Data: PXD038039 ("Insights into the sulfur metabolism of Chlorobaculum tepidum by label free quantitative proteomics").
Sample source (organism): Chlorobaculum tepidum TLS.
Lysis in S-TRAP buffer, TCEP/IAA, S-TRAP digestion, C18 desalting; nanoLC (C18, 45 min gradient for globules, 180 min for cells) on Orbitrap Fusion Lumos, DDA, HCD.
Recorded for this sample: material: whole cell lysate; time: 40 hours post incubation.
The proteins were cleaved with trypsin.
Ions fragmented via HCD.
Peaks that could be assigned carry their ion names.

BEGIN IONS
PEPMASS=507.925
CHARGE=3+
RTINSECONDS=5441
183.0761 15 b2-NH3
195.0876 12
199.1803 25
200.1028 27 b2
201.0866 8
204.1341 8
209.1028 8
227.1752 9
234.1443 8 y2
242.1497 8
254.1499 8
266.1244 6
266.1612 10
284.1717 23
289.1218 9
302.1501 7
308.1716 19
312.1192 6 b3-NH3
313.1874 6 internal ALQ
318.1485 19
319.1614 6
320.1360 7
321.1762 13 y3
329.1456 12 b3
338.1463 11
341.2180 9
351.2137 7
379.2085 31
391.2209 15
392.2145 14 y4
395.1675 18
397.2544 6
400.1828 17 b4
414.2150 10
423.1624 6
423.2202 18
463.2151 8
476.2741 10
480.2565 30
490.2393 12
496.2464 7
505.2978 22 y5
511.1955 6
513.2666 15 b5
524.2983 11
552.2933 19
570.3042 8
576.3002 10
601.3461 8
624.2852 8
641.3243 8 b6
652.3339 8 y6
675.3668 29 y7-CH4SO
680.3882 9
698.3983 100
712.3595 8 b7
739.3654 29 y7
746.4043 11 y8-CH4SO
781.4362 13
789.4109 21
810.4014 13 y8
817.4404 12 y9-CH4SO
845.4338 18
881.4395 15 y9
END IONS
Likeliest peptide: AQEALQAASM[Oxidation]LASSK
Conf.: confident, 99%
PTMs: oxidation on M10 | Elemental formula: C62H108N18O24S | Cleavages seen: 12 of 14 | Precursor neutral mass: 1520.753 Da